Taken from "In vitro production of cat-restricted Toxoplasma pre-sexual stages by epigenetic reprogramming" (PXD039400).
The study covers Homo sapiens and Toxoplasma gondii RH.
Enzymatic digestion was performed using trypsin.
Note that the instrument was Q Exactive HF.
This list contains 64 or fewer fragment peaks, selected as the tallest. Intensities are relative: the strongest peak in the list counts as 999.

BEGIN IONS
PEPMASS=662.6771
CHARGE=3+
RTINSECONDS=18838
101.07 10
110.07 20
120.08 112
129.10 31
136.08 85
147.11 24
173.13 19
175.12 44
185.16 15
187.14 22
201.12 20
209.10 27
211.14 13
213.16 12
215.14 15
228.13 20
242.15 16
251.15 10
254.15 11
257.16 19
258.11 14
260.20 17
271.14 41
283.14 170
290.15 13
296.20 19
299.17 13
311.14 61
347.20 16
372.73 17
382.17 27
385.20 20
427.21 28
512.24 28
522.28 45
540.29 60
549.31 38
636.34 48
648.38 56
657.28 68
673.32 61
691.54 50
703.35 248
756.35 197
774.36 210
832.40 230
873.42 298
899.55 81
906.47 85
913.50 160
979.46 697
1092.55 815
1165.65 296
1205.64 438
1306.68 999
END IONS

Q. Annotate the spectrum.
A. {"175.12": "y(1) +R", "290.15": "y(2) +D", "427.21": "y(3) +H", "540.29": "y(4) +L", "703.35": "y(5) +Y", "832.40": "y(6) +E", "979.46": "y(7) +F", "1092.55": "y(8) +I", "1205.64": "y(9) +L", "1306.68": "y(10) +T", "311.14": "b(2) +FY", "382.17": "b(3) +A", "906.47": "b(15)²⁺", "522.28": "y(4)-H2O", "283.14": "a(2)", "173.13": "int VT-CO", "187.14": "int TL-CO", "201.12": "int VT", "215.14": "int TL", "228.13": "int QV", "251.15": "int LH", "271.14": "int AAQ", "299.17": "int AQV", "101.07": "Q immonium", "110.07": "H immonium", "120.08": "F immonium", "136.08": "Y immonium"}

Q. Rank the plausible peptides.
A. FYAAQVTLIFEYLHDR
Estimated confidence: high, 99%